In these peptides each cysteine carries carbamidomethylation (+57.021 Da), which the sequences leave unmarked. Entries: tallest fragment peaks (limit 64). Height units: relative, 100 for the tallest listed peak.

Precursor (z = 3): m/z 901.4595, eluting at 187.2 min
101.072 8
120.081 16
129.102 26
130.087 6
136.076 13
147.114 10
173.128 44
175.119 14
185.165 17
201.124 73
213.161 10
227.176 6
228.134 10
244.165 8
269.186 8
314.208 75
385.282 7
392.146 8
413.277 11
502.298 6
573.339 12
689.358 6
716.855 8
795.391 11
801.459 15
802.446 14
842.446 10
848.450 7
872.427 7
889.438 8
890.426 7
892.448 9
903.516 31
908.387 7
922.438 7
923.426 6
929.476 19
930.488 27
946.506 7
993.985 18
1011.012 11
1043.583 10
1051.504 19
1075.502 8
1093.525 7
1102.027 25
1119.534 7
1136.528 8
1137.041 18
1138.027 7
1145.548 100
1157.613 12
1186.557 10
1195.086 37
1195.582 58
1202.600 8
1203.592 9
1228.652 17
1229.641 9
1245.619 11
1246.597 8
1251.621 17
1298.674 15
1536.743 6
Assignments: {"y1": 175.119, "y4": 502.298, "y5": 573.339, "y7": 801.459, "y8": 930.488, "y9": 1043.583, "y10": 1157.613, "y11": 1228.652, "y17^2": 929.476, "y18^2": 993.985, "y19^2": 1051.504, "y20^2": 1102.027, "y22^2": 1195.086, "y23^2": 1251.621, "b2": 201.124, "b3": 314.208, "b4": 413.277, "b11": 1145.548, "y16-NH3^2": 892.448, "y20-NH3^2": 1093.525, "y21-H2O^2": 1136.528, "y21-NH3^2": 1137.041, "y22-NH3^2": 1186.557, "a2": 173.128, "a4": 385.282, "LV-CO internal": 185.165, "LV internal": 213.161, "LL internal": 227.176, "NL internal": 228.134, "y22^2 M+1": 1195.582}
Shortlist:
1. SLLVSTDEGNENSKANLEEVAEVVR | secure, 99%
Monoisotopic mass: 2701.3406 Da
Error: +5.9 ppm
Share of listed intensity explained: 68%
Bond coverage: 16 of 24
Measured neutral mass: 2701.357 Da
Order not fixed by the main ion series: S1-L2, G9-E11, N12-K14, E19-V20, E22-V24

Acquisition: The sample was sourced from Homo sapiens. Fragmentation = HCD.